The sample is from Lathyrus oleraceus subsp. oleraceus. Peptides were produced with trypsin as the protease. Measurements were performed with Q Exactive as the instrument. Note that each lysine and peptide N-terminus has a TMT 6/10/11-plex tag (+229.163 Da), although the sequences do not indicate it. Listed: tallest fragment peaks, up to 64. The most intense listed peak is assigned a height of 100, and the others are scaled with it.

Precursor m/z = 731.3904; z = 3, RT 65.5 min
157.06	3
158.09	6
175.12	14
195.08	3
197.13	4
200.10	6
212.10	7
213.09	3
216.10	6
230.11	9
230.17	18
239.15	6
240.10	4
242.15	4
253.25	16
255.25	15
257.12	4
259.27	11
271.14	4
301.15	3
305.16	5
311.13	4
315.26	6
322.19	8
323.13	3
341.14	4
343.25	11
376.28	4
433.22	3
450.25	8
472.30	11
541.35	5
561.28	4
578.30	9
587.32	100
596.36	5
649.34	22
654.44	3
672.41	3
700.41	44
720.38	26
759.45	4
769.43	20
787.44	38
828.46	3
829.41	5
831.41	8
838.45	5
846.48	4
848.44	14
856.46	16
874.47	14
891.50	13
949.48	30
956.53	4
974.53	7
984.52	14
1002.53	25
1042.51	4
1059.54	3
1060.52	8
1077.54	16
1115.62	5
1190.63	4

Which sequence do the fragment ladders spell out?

Precursor: m/z 731.3904; charge: 3+; neutral mass: 2191.149 Da.

y ions: C-terminus first, starting mass water plus a proton (19.018):
y1 175.12: +156.10 = R
y2 322.19: +147.07 = F
y3 450.25: +128.06 = Q
y4 578.30: +128.05 = Q
y5 649.34: +71.04 = A
y6 720.38: +71.04 = A
y7 848.44: +128.06 = Q
y8 949.48: +101.04 = T
y9 1077.54: +128.06 = Q
y10 1190.63: +113.09 = L/I
From the final y ion to the full peptide (MH+): 1001.53 = a gap of unknown composition

b ladder, read from the N-terminal end, beginning with a proton (1.007):
b1 343.25: +342.24 = L/I with the terminal +229.16
b2 472.30: +129.05 = E
b3 587.32: +115.02 = D
b4 700.41: +113.09 = L/I
b5 787.44: +87.03 = S
b6 874.47: +87.03 = S
b7 1002.53: +128.06 = Q
b8 1115.62: +113.09 = L/I

Matched to IEDLSSQLQTQAAQQFR, 2191.144 Da calc. Caveat: nothing in these steps tells L from I.

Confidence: secure
Ion assignments: 587.32 = b(3) | 700.41 = b(4) | 787.44 = b(5) | 949.48 = y(8) | 720.38 = y(6) | 1002.53 = b(7) | 649.34 = y(5) | 769.43 = b(5)-H2O | 230.17 = intact tag | 1077.54 = y(9) | 856.46 = b(6)-H2O | 848.44 = y(7) | 874.47 = b(6) | 175.12 = y(1) | 984.52 = b(7)-H2O | 472.30 = b(2) | 343.25 = b(1) | 230.11 = internal-QT | 578.30 = y(4) | 322.19 = y(2) | 450.25 = y(3) | 831.41 = y(7)-NH3 | 1060.52 = y(9)-NH3 | 974.53 = a(7) | 212.10 = internal-QT-H2O | 216.10 = internal-SQ | 158.09 = y(1)-NH3 | 315.26 = a(1) | 200.10 = internal-QA | 305.16 = y(2)-NH3 | 1115.62 = b(8) | 846.48 = a(6) | 759.45 = a(5) | 1190.63 = y(10) | 257.12 = internal-QQ | 271.14 = internal-QAA | 242.15 = internal-QL | 561.28 = y(4)-NH3 | 301.15 = internal-TQA | 672.41 = a(4) | 1059.54 = y(9)-H2O | 433.22 = y(3)-NH3